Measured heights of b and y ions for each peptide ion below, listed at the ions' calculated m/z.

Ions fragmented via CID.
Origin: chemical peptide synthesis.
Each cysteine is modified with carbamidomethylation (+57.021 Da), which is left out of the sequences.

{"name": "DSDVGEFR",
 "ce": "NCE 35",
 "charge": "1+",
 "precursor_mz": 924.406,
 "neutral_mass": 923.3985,
 "mzs": [322.187,508.251,603.226,607.320,722.347,750.294,809.379],
 "intensities": [14,2,2,100,5,1,79],
 "assignment": ["y_2","y_4","b_6","y_5","y_6","b_7","y_7"]}

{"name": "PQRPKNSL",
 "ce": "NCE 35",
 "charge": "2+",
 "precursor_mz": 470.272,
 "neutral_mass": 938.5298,
 "mzs": [219.134,226.119,304.187,333.177,361.209,382.220,404.725,421.746,461.272,558.325,607.367,714.426,721.410,842.484],
 "intensities": [6,9,10,4,18,37,52,6,100,25,21,13,7,5],
 "assignment": ["y_2","b_2","b_5²⁺","y_3","b_6²⁺","b_3","b_7²⁺","y_7²⁺","y_4","y_5","b_5","y_6","b_6","y_7"]}

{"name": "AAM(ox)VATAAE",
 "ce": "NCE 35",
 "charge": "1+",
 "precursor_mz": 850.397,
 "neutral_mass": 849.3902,
 "mzs": [389.185,460.222,462.219,561.270,632.307,703.344,708.323,779.360],
 "intensities": [3,11,1,15,67,100,6,3],
 "assignment": ["b_4","b_5","y_5","b_6","b_7","b_8","y_7","y_8"]}

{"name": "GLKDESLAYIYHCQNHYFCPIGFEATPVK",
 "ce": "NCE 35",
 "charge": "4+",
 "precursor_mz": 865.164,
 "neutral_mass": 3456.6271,
 "mzs": [343.234,396.219,414.235,444.282,489.251,515.319,529.798,543.277,609.813,630.309,636.642,644.361,683.347,689.985,695.854,698.323,735.672,743.393,747.346,764.879,775.869,790.026,791.430,800.689,814.430,833.408,839.898,848.451,870.735,882.075,890.430,896.920,905.754,938.765,943.449,954.459,961.535,965.449,972.460,977.494,981.779,1005.458,1015.474,1034.474,1039.141,1046.981,1053.816,1058.588,1090.578,1096.515,1103.004,1104.515,1120.515,1184.536,1200.530,1218.619,1241.078,1253.641,1305.599,1322.609,1334.110,1365.687,1407.644,1528.750],
 "intensities": [9,2,3,2,1,5,15,3,9,4,1,38,3,6,3,45,9,4,33,5,6,9,48,100,9,14,5,49,3,7,15,10,8,8,10,2,9,30,19,11,10,10,17,17,5,5,52,76,8,21,20,13,20,21,30,22,8,4,3,4,2,19,1,3],
 "assignment": ["y_3","y_7²⁺","b_4","y_4","b_9²⁺","y_5","y_10²⁺","b_5","y_11²⁺","b_6","y_16³⁺","y_6","y_12²⁺","y_17³⁺","b_12²⁺","b_17³⁺","y_18³⁺","b_7","b_18³⁺","y_13²⁺","b_13²⁺","y_19³⁺","y_7","b_19³⁺","b_8","y_14²⁺","b_14²⁺","y_8","b_21³⁺","y_21³⁺","y_15²⁺","b_15²⁺","y_22³⁺","b_23³⁺","y_23³⁺","y_16²⁺","y_9","b_16²⁺","y_24³⁺","b_9","b_24³⁺","b_25³⁺","y_25³⁺","y_17²⁺","b_26³⁺","b_17²⁺","y_26³⁺","y_10","b_10","y_27³⁺","y_18²⁺","b_28³⁺","b_18²⁺","y_19²⁺","b_19²⁺","y_11","y_20²⁺","b_11","b_21²⁺","y_21²⁺","b_22²⁺","y_12","b_23²⁺","y_13"]}

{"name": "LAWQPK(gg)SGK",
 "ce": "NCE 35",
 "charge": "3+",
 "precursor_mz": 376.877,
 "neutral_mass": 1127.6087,
 "mzs": [147.113,185.128,204.134,267.156,291.166,315.682,371.208,419.732,472.751,491.759,499.266,508.270,533.304,596.319,630.357,758.416],
 "intensities": [2,29,9,1,37,84,2,7,100,1,30,54,4,1,39,2],
 "assignment": ["y_1","b_2","y_2","y_4²⁺","y_3","y_5²⁺","b_3","b_6²⁺","y_7²⁺","b_8²⁺","b_4","y_8²⁺","y_4","b_5","y_5","y_6"]}

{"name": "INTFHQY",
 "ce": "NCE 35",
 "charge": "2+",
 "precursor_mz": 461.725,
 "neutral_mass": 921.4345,
 "mzs": [182.081,228.134,310.140,329.182,348.161,371.188,405.182,447.199,476.250,594.267,613.309,695.315,741.368,809.358],
 "intensities": [41,42,6,14,5,9,2,14,1,25,6,100,16,22],
 "assignment": ["y_1","b_2","y_2","b_3","y_5²⁺","b_6²⁺","y_6²⁺","y_3","b_4","y_4","b_5","y_5","b_6","y_6"]}

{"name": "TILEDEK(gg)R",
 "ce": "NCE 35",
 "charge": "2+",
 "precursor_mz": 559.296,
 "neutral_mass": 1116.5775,
 "mzs": [175.119,215.139,328.223,395.688,417.257,452.230,457.266,472.240,508.772,546.299,572.293,661.326,701.335,790.369,903.453,943.473],
 "intensities": [5,26,11,4,19,100,10,6,5,13,4,31,7,35,80,6],
 "assignment": ["y_1","b_2","b_3","y_5²⁺","y_2","y_6²⁺","b_4","b_7²⁺","y_7²⁺","y_3","b_5","y_4","b_6","y_5","y_6","b_7"]}

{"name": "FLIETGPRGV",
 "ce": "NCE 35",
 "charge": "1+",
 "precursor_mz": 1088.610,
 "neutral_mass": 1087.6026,
 "mzs": [428.262,485.283,503.286,586.331,604.334,661.356,715.373,828.457,914.509,941.541,971.531],
 "intensities": [5,12,2,100,2,2,5,6,54,5,12],
 "assignment": ["y_4","y_5","b_4","y_6","b_5","b_6","y_7","y_8","b_8","y_9","b_9"]}

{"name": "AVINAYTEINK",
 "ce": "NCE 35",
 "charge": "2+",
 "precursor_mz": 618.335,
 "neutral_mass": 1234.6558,
 "mzs": [261.156,284.197,374.240,398.240,419.719,469.277,476.740,503.282,533.282,582.817,604.330,632.340,733.388,767.393,838.430,862.430,952.473,975.515,1065.557,1089.557],
 "intensities": [14,12,13,9,1,27,2,24,100,5,44,10,10,69,33,9,58,16,32,9],
 "assignment": ["y_2","b_3","y_3","b_4","y_7²⁺","b_5","y_8²⁺","y_4","y_9²⁺","y_10²⁺","y_5","b_6","b_7","y_6","y_7","b_8","y_8","b_9","y_9","b_10"]}

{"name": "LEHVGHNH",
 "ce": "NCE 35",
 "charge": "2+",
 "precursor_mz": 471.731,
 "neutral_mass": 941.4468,
 "mzs": [156.077,243.134,270.120,282.138,350.667,380.193,394.196,407.179,415.189,464.200,479.261,536.283,563.268,673.342,700.327,787.385,829.370],
 "intensities": [6,5,6,1,100,33,13,11,8,58,10,4,23,8,14,13,3],
 "assignment": ["y_1","b_2","y_2","y_5²⁺","y_6²⁺","b_3","b_7²⁺","y_3","y_7²⁺","y_4","b_4","b_5","y_5","b_6","y_6","b_7","y_7"]}

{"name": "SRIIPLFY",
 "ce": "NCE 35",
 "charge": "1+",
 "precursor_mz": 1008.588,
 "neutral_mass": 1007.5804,
 "mzs": [329.150,357.224,442.234,470.309,539.286,567.361,652.370,680.445,765.455,827.514,921.556],
 "intensities": [32,10,31,44,76,2,25,23,2,100,5],
 "assignment": ["y_2","b_3","y_3","b_4","y_4","b_5","y_5","b_6","y_6","b_7","y_7"]}